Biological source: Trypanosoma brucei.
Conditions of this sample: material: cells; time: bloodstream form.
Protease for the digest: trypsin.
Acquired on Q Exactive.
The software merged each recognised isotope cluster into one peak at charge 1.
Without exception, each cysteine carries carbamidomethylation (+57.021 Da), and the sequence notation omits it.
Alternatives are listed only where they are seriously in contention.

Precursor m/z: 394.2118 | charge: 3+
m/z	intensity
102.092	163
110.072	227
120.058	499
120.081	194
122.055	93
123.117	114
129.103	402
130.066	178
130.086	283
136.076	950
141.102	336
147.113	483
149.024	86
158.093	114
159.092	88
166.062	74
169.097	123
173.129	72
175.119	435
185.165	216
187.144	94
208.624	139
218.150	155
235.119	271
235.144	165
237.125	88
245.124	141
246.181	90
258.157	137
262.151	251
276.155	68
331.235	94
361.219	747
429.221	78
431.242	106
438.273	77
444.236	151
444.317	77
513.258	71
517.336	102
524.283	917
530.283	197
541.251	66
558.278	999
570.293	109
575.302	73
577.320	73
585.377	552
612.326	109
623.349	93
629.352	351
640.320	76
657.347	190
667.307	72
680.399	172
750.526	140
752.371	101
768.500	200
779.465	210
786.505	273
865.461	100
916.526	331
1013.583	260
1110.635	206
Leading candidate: RTWNVYVSR (confidence 99%)
Modified residues: none
Formula: C53H81N17O14
Theoretical neutral mass: 1179.6149 Da
Explained intensity: 42%
Cleavages seen: 7 of 8
Peak assignments: b4+ (558.278), imm Y (136.076), y4+ (524.283), y3+ (361.219), y1+ (175.119), a5+ (629.352), y2+ (262.151), a4+ (530.283), b5+ (657.347), b3+ (444.236), y2-NH3+ (245.124), b2+ (258.157), y1-NH3+ (158.093), y5+ (623.349), imm W (159.092), b5-NH3+ (640.320), b4-NH3+ (541.251)